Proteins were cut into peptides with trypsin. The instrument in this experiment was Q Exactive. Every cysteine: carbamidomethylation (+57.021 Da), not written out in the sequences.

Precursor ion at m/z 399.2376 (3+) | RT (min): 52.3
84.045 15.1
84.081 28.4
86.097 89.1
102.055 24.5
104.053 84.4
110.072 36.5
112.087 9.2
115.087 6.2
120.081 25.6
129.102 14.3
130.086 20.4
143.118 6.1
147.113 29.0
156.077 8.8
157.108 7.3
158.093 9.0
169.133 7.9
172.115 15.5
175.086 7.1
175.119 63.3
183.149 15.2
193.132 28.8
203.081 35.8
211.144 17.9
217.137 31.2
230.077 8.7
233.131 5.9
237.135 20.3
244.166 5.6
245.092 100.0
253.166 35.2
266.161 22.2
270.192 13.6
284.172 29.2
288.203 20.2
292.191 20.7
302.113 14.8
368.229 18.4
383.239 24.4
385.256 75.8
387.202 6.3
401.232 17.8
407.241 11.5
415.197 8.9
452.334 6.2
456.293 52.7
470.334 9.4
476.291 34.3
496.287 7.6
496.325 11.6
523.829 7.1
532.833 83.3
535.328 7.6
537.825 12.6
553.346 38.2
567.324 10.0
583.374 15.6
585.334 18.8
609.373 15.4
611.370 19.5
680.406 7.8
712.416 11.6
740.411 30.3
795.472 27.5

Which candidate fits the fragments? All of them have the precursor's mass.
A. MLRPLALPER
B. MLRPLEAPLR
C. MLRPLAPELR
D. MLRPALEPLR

MLRPLEAPLR, labeled B.

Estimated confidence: 99%
Annotated peaks:
mz,ion
86.10,Imm-L/I
104.05,Imm-M
532.83,y9++
385.26,y3
175.12,y1
456.29,y4
476.29,y8++
217.14,a2
740.41,b6
193.13,y3++
795.47,y7
102.06,Imm-E
288.20,y2
611.37,b5
585.33,y5
368.23,y3-NH3
211.14,int(PL)
401.23,b3
583.37,a5
183.15,int(PL-CO)
84.05,Imm-E-H2O
270.19,y2-H2O
712.42,a6
567.32,y5-H2O
112.09,Imm-R-NH3
158.09,y1-NH3
680.41,y6-H2O
496.29,int(RPLE)
157.11,y1-H2O
523.83,y9-H2O++